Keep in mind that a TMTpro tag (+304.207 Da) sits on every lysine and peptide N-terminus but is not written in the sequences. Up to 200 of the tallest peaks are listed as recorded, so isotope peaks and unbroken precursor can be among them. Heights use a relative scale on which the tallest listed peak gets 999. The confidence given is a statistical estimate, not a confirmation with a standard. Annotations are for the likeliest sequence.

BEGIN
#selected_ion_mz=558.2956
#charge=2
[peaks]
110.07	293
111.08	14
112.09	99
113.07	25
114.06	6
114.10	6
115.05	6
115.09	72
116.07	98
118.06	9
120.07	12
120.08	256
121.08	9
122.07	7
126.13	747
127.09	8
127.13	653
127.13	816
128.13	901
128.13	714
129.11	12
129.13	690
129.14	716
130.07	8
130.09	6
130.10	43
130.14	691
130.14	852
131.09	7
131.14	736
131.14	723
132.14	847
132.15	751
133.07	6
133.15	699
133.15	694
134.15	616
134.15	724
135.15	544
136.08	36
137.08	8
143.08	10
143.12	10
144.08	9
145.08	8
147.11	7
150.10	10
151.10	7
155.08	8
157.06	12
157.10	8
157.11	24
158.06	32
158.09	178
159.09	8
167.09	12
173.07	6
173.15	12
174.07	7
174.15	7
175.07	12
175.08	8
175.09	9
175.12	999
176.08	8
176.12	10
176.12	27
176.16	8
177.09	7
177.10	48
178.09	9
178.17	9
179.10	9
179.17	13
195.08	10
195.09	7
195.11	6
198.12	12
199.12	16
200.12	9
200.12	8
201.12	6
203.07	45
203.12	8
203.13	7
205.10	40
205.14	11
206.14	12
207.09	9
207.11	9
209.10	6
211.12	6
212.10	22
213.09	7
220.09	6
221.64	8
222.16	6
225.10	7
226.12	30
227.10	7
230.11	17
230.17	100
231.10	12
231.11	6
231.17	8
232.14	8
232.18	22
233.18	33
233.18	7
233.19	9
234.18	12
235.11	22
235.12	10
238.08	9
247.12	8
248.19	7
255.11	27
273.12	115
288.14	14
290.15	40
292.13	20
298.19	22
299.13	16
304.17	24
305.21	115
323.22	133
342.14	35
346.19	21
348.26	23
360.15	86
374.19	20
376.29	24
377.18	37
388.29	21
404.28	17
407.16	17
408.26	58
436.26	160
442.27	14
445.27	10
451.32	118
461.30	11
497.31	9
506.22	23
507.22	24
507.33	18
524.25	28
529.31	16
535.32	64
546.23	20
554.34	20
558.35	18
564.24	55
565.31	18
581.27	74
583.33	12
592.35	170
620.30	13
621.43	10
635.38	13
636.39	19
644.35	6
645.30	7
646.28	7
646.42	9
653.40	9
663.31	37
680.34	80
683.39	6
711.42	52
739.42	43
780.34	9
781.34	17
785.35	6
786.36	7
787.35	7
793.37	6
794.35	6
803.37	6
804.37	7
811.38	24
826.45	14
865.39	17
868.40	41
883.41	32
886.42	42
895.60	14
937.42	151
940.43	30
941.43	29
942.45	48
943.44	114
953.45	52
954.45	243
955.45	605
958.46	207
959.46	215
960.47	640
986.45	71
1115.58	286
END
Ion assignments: 175.12 [y1 +R], 290.15 [y2 +D], 377.18 [y3 +S], 524.25 [y4 +F], 581.27 [y5 +G], 680.34 [y6 +V], 436.26 [b1 +M], 535.32 [b2 +V], 592.35 [b3 +G], 739.42 [b4 +F], 826.45 [b5 +S], 157.11 [y1-18], 158.09 [y1-17], 273.12 [y2-17], 360.15 [y3-17], 507.22 [y4-17], 564.24 [y5-17], 663.31 [y6-17], 408.26 [a1], 507.33 [a2], 711.42 [a4], 1115.58 [parent], 292.13 [int. GFS], 304.17 [int. VGF], 407.16 [int. GFSD], 112.09 [imm. R-17], 120.08 [imm. F], 129.11 [imm. R], 305.21 [tag ion], 126.13 [reporter], 127.13 [reporter], 127.13 [reporter], 128.13 [reporter], 128.13 [reporter], 129.13 [reporter], 129.14 [reporter], 130.14 [reporter], 130.14 [reporter], 131.14 [reporter], 131.14 [reporter], 132.14 [reporter], 132.15 [reporter], 133.15 [reporter], 133.15 [reporter], 134.15 [reporter], 134.15 [reporter], 135.15 [reporter], 121.08 [imm. F iso1], 176.12 [y1 iso1]
ID: MVGFSDR
Confidence: confident
Chemical formula: C42[13C]7H79N11[15N]2O14S
Calculated monoisotopic mass: 1114.5766 Da
Explained intensity: 77%
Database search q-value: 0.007
From protein: Myosin-binding protein C, cardiac-type (MYBPC3, Q14896)
Residues: 1144-1150
Observed mass: 1114.577 Da
Residues whose order the peaks leave open: none

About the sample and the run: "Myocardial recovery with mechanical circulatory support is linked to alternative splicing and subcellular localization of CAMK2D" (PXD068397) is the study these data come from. Derived from Homo sapiens. Cleaved with trypsin. What were the spectra measured on? Q Exactive HF-X. Processing: isotope clusters collapsed and converted to charge 1; other peaks left as measured.